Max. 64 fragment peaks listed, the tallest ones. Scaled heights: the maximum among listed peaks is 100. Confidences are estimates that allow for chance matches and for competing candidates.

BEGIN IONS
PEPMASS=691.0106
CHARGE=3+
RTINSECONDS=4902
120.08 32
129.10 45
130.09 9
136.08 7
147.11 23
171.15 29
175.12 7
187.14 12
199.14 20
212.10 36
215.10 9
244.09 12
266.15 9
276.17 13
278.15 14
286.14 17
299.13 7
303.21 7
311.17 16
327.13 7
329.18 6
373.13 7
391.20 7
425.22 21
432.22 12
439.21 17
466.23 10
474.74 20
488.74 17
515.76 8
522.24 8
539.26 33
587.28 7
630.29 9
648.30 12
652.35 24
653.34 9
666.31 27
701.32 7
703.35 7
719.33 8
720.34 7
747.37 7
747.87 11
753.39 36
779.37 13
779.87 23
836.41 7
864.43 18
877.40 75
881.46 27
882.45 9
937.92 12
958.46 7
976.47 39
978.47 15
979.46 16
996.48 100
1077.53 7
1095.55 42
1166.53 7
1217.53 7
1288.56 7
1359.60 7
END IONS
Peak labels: [(120.08, "Imm-F"), (129.10, "y(1)-H2O+"), (130.09, "y(1)-NH3+"), (147.11, "y(1)+"), (171.15, "internal-VV-CO"), (199.14, "internal-VV"), (212.10, "internal-PN"), (215.10, "internal-VD"), (244.09, "internal-DQ"), (276.17, "b(2)+"), (278.15, "y(2)+"), (286.14, "internal-TSP"), (299.13, "internal-SPN"), (311.17, "internal-PNV"), (329.18, "internal-TLN"), (391.20, "b(3)+"), (425.22, "y(3)+"), (432.22, "y(7)-H2O++"), (439.21, "b(8)++"), (488.74, "b(9)++"), (522.24, "y(4)-NH3+"), (539.26, "y(4)+"), (648.30, "b(6)-H2O+"), (652.35, "y(5)+"), (666.31, "b(6)+"), (703.35, "y(12)++"), (753.39, "y(6)+"), (864.43, "y(7)-NH3+"), (877.40, "b(8)+"), (881.46, "y(7)+"), (958.46, "b(9)-H2O+"), (976.47, "b(9)+"), (978.47, "y(8)-H2O+"), (979.46, "y(8)-NH3+"), (996.48, "y(8)+"), (1095.55, "y(9)+")]
Leading candidate: FKDSTSPNVVDQTLNFMK 99%
Modifications: none
Share of listed intensity explained: 77%
Bonds covered: 13 of 17

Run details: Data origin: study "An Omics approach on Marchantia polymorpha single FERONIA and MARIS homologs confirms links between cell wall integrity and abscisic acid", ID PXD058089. Sample organism: Marchantia polymorpha. Experimental condition: run type: fraction series; material: thallus with rhizoids; pooled conditions: Tak-1, Tak-2, Mpfer-1, Mpmri-1; extract: strong cation exchange fractionation; fraction: SCX fraction 7. enzyme=trypsin. Instrument: Q Exactive Plus; fragmentation: HCD.